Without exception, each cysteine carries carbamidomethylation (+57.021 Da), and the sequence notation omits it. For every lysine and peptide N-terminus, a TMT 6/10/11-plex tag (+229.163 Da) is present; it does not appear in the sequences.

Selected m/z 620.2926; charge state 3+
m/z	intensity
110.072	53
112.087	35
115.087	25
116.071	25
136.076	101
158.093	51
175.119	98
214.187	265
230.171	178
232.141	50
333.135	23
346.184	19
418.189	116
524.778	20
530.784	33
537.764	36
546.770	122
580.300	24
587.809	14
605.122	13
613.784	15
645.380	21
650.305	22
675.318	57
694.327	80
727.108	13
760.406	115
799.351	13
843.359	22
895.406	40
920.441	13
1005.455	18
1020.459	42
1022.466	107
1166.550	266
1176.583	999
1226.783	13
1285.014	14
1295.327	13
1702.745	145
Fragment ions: y1 +R (175.119), y2 +G (232.141), y4 +GG (346.184), y8 (675.318), y10 +GY (895.406), b4 (694.327), y1-NH3 (158.093), b8-H2O (1166.550), imm(R-NH3) (112.087), imm(Y) (136.076), tag ion (230.171)
What it could be:
#1 YGEDNRGYGGSQGGGR: 90%
Modified residues: only the fixed ones
Formula: C73[13C]4H116N25[15N]O28
Calculated monoisotopic mass: 1857.8557 Da
Share of listed intensity explained: 29%
Bonds covered: 6 of 15
Order taken from the database: Y1-D4, N5-R6, G7-Y8, G9-Q12

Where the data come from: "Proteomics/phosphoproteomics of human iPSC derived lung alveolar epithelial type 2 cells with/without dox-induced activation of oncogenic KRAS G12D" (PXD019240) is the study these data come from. The sample was taken from Homo sapiens. The sample: strain: iPSC line with NKX2-1 GFP and SFTPC tdTomato reporters; material: iPSC-derived alveolar epithelial type 2 cells; genotype: doxycycline-inducible KRAS G12D in AAVS1; extract: whole proteome; tmt mix: doxycycline vs vehicle. The peptides result from digestion with trypsin. The data come from Q Exactive HF-X. The software merged each recognised isotope cluster into one peak at charge 1.